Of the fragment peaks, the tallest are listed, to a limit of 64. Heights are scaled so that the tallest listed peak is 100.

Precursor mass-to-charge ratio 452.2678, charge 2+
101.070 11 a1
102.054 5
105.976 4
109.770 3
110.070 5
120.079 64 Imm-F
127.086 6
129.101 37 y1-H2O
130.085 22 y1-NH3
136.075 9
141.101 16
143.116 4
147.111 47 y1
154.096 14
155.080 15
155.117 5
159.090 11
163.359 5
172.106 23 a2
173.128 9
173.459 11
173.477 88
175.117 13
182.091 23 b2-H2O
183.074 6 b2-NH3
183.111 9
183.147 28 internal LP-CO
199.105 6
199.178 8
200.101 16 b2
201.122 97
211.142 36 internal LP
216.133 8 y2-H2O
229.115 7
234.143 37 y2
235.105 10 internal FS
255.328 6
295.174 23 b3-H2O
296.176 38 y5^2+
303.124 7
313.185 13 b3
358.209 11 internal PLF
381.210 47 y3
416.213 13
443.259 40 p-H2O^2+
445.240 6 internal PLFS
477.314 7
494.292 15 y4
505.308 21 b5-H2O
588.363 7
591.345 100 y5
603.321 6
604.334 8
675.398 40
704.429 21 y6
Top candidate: QALPLFSK
Certainty: 99%
Competing matches: -
Theoretical neutral mass: 902.5226 Da
Mass error: -1.7 ppm
Share of listed intensity explained: 61%
Cleavages seen: 6 of 7
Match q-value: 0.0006
Source protein: Apoptosis inhibitor 5 (ROHU_008091, A0A498MBP6)
Residues: 239-246
Species: Labeo rohita

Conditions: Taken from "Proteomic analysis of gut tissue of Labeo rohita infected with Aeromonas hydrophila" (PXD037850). The analysed material came from Labeo rohita. Experimental condition: material: intestine tissue; treatment: vehicle (PBS injection); time: 48 hours post infection. Proteins were cut into peptides with trypsin. Precursors were fragmented using HCD; instrument: Orbitrap Fusion.